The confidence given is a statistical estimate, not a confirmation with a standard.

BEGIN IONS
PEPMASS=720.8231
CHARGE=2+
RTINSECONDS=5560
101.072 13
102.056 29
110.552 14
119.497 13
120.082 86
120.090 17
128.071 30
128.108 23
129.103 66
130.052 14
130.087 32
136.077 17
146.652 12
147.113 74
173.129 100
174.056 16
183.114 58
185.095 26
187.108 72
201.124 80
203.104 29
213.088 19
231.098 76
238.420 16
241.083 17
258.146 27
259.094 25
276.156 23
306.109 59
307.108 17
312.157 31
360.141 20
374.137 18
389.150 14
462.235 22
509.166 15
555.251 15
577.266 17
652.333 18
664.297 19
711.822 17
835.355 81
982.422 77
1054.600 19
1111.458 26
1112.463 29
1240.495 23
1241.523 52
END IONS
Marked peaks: 147.113 y1; 276.156 y2; 462.235 y3; 577.266 y4; 664.297 y5; 835.355 y7; 982.422 y8; 1111.458 y9; 1240.495 y10; 201.124 b2; 129.103 y1-H2O; 130.087 y1-NH3; 258.146 y2-H2O; 183.114 b2-H2O; 312.157 b3-H2O; 173.129 a2; 711.822 parent-H2O++; 203.104 int(TE-CO); 213.088 int(TE-H2O); 231.098 int(TE); 241.083 int(EE-H2O); 259.094 int(EE); 360.141 int(TEE); 102.056 Imm-E; 120.082 Imm-F; 1112.463 y9 13C
Likeliest peptide: VTEEFNGSDWEK
ID confidence: confident
Modifications: none
Formula: C63H89N15O24
Theoretical neutral mass: 1439.6205 Da
Precursor error: +7.7 ppm
Matched intensity: 68%
Backbone bonds with an ion: 9 of 11
Order taken from the database: V1-T2, N6-G7

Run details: The specimen is from Homo sapiens. The sample: material: colorectal tissue, microdissected cells (FFPE); clinical group: adenoma. The spectra were recorded with HCD fragmentation.